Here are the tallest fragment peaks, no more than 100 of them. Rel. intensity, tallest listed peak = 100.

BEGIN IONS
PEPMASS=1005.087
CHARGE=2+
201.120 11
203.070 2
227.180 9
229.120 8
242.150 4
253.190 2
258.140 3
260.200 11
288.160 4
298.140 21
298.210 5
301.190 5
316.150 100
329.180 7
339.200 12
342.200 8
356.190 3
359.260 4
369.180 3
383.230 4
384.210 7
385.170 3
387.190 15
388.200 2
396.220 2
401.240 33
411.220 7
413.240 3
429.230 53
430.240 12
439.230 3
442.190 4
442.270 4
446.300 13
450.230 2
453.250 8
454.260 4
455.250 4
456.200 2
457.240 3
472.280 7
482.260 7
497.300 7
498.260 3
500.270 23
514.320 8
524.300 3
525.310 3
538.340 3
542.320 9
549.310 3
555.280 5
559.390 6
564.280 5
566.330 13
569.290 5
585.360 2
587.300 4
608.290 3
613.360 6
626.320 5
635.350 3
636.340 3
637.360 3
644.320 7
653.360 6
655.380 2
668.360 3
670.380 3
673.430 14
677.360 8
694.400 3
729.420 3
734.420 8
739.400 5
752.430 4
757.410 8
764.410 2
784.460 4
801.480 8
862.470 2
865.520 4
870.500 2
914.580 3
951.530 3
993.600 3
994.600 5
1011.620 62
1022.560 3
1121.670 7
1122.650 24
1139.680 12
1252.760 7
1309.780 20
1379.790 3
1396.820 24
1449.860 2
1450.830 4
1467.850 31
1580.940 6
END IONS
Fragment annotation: 201.120: b2, 229.120: internal DL, 242.150: internal IQ, 260.200: y2, 288.160: a3, 298.140: b3-18, 316.150: b3, 329.180: internal IASG, 342.200: internal DLI, 359.260: y3, 401.240: a4, 411.220: b4-18, 413.240: internal DLIA, 429.230: b4, 446.300: y4, 497.300: y9-18(2+), 524.300: b5-18, 542.320: b5, 559.390: y5, 566.330: internal PLQNL, 585.360: a6, 613.360: b6, 653.360: internal PLQNLS, 673.430: y6, 729.420: a8, 734.420: y14(2+), 739.400: b8-18, 757.410: b8, 784.460: y7-17, 801.480: y7, 870.500: b9, 914.580: y8, 993.600: y9-18, 994.600: y9-17, 1011.620: y9, 1121.670: y10-18, 1122.650: y10-17, 1139.680: y10, 1252.760: y11, 1309.780: y12, 1379.790: y13-17, 1396.820: y13, 1449.860: y14-18, 1450.830: y14-17, 1467.850: y14, 1580.940: y15
Peptide candidates:
#1 ISDLIASGIQPLQNLSVLK, probability 99%
Mods: none | Theoretical neutral mass: 2008.1568 Da | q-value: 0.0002 | Protein match: Maleylacetoacetate isomerase (Gstz1, P57113) | Organism: Rattus norvegicus | Cleavage: one end was not made by the enzyme

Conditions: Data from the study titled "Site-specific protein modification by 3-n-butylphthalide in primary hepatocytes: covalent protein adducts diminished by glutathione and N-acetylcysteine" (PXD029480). The sample material stems from Rattus norvegicus. Enzyme: trypsin. Instrument for these spectra: Q Exactive HF-X.